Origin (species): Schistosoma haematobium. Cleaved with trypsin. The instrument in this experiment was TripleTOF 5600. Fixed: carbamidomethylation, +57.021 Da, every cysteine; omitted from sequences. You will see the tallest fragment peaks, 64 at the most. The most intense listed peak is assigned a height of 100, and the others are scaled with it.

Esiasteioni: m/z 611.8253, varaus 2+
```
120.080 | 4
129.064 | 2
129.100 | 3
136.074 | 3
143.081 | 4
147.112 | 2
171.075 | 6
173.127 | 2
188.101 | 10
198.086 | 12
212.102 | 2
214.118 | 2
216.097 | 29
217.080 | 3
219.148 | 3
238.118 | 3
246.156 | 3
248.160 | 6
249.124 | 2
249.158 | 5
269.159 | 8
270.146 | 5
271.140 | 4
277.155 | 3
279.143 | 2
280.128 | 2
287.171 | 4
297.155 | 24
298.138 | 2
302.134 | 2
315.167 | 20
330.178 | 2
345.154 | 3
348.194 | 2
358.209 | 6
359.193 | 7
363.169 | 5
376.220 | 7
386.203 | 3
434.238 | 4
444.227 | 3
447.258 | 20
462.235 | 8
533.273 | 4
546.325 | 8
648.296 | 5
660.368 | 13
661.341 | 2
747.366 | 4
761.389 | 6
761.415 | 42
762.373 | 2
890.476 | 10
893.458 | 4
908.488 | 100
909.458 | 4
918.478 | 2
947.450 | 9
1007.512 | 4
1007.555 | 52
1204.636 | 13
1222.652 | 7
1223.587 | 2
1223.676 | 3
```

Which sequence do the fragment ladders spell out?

The precursor sits at m/z 611.8253 with charge 2+, so the neutral mass is 1221.636 Da.

y series, read from the C-terminus, beginning at water plus a proton (19.018):
y1 147.112: +128.094 = K
y2 248.160: +101.048 = T
y3 376.220: +128.060 = Q
y4 447.258: +71.038 = A
y5 546.325: +99.067 = V
y6 660.368: +114.043 = N
y7 761.415: +101.047 = T
y8 908.488: +147.073 = F
y9 1007.555: +99.067 = V
From the last y ion to the intact peptide (MH+): 215.09 = a gap (could be N + T, or Q + S, in either order)

The b-ion series, read from the N-terminus, with a start of 1.007 (one proton):
b2 216.097: +215.090 = a gap (could be N + T, or Q + S, in either order)
b3 315.167: +99.070 = V
b4 462.235: +147.068 = F

What the steps support is [215.090]VFTNVAQTK; they leave the rest open.

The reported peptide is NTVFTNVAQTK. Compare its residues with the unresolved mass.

215.090 = NT (calculated 215.091)
Whole peptide: calculated 1221.635 Da, measured 1221.636.

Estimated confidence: almost certain, 99%
What each peak is: 908.488 is y(8); 1007.555 is y(9); 761.415 is y(7); 216.097 is b(2); 297.155 is b(3)-18; 315.167 is b(3); 447.258 is y(4); 660.368 is y(6); 198.086 is b(2)-18; 188.101 is a(2); 890.476 is y(8)-18; 546.325 is y(5); 462.235 is b(4); 376.220 is y(3); 359.193 is y(3)-17; 1222.652 is precursor; 248.160 is y(2); 358.209 is y(3)-18; 363.169 is internal-FTN; 120.080 is immonium F; 287.171 is a(3); 434.238 is a(4); 345.154 is internal-FTN-18; 444.227 is b(4)-18; 386.203 is internal-TNVA; 348.194 is internal-TVF; 249.124 is internal-FT; 147.112 is y(1); 214.118 is internal-NV; 298.138 is b(3)-17